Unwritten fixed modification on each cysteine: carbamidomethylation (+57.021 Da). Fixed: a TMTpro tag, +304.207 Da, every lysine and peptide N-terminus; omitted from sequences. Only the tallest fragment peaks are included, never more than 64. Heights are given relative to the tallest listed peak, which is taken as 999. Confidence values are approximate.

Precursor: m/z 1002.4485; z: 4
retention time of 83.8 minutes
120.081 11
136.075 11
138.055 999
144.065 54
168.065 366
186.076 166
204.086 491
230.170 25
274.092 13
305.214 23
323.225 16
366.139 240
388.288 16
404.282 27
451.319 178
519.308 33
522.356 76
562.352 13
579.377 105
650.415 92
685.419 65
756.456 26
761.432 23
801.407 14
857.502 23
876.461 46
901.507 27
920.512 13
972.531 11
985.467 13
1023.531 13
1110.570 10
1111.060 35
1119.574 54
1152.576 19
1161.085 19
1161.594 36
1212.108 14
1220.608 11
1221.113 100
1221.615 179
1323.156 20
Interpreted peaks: no assignments
Possible sequences: no peptide assigned
Precursor neutral mass: 4005.765 Da

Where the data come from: Species of origin: Homo sapiens. Digestion: trypsin. Peptides were fragmented with HCD and the spectra were recorded on Orbitrap Exploris 480.